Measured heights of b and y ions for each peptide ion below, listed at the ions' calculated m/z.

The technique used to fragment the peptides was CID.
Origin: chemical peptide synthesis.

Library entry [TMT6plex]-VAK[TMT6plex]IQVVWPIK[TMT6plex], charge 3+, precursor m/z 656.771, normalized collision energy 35
[293.710,3] y_3++; [329.239,3] b_1; [376.276,12] y_1; [379.270,4] b_3++; [386.750,2] y_4++; [400.276,1] b_2; [435.812,5] b_4++; [485.818,8] y_6++;
[489.360,5] y_2; [499.842,20] b_5++; [549.376,43] b_6++; [586.413,58] y_3; [598.910,100] b_7++; [606.389,17] y_8++; [691.950,60] b_8++; [740.476,3] b_9++;
[772.492,26] y_4; [785.018,1] y_9++; [797.018,4] b_10++; [820.537,8] y_10++; [870.618,6] b_4; [871.560,8] y_5; [970.629,6] y_6; [1097.745,1] b_6;
[1098.687,2] y_7; [1196.813,3] b_7; [1382.892,1] b_8

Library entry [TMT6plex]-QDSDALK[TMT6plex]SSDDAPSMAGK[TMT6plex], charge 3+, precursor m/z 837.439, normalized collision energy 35
[358.229,3] b_1; [376.276,3] y_1; [433.297,6] y_2; [473.256,12] b_2; [504.334,4] y_3; [560.288,1] b_3; [608.851,8] b_7++; [635.375,3] y_4;
[652.367,3] b_8++; [675.315,18] b_4; [695.883,1] b_9++; [722.407,4] y_5; [746.352,3] b_5; [753.396,43] b_10++; [810.909,100] b_11++; [819.460,21] y_6;
[826.440,2] y_12++; [846.428,6] b_12++; [859.436,2] b_6; [890.497,37] y_7; [894.954,2] b_13++; [918.500,24] y_14++; [938.470,2] b_14++; [976.014,2] y_15++;
[1003.991,3] b_15++; [1005.524,14] y_8; [1019.530,17] y_16++; [1039.509,4] b_16++; [1068.020,3] b_17++; [1077.043,7] y_17++; [1120.551,1] y_9; [1207.583,2] y_10;
[1294.615,3] y_11; [1620.812,1] b_11

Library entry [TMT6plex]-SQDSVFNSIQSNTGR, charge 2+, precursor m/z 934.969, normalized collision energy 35
[317.202,6] b_1; [333.188,1] y_3; [431.723,1] y_8++; [445.261,9] b_2; [447.231,2] y_4; [488.744,5] y_9++; [534.263,7] y_5; [560.288,100] b_3;
[562.278,3] y_10++; [647.320,17] b_4; [662.322,9] y_6; [746.388,23] b_5; [775.406,7] y_7; [776.871,2] y_14++; [862.438,12] y_8; [893.457,17] b_6;
[976.481,15] y_9; [1007.500,13] b_7; [1094.532,10] b_8; [1123.549,26] y_10; [1207.616,10] b_9; [1222.617,7] y_11; [1309.650,95] y_12; [1335.674,12] b_10;
[1422.706,4] b_11; [1424.676,9] y_13; [1536.749,4] b_12; [1552.735,5] y_14; [1637.797,1] b_13; [1694.818,6] b_14

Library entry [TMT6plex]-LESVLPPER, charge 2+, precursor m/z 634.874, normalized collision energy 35
[343.254,14] b_1; [401.214,2] y_3; [463.751,4] y_8++; [472.297,27] b_2; [498.267,42] y_4; [559.329,19] b_3; [611.351,16] y_5; [658.397,44] b_4;
[710.420,7] y_6; [771.481,100] b_5; [797.452,31] y_7; [868.534,3] b_6; [926.494,23] y_8; [1094.630,14] b_8

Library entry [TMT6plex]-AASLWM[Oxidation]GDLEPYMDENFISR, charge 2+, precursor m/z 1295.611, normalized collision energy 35
[459.276,18] b_3; [572.361,27] b_4; [636.346,18] y_5; [758.440,45] b_5; [765.389,82] y_6; [880.416,27] y_7; [905.475,9] b_6; [1077.524,36] b_8;
[1174.520,27] y_9; [1190.608,18] b_9; [1271.573,100] y_10; [1319.650,55] b_10; [1400.615,18] y_11; [1513.699,55] y_12; [1685.748,18] y_14; [1825.834,27] b_14;
[1832.783,9] y_15; [1954.876,18] b_15

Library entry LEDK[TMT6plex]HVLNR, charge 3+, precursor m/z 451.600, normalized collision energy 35
[175.119,12] y_1; [201.627,1] y_3++; [243.134,7] b_2; [251.161,1] y_4++; [289.162,5] y_2; [319.690,39] y_5++; [358.161,16] b_3; [402.246,99] y_3;
[426.742,69] b_5++; [476.277,100] b_6++; [498.319,32] y_6++; [501.314,64] y_4; [532.819,9] b_7++; [555.833,49] y_7++; [589.840,13] b_8++; [620.354,15] y_8++;
[638.373,20] y_5; [715.419,17] b_4; [852.478,2] b_5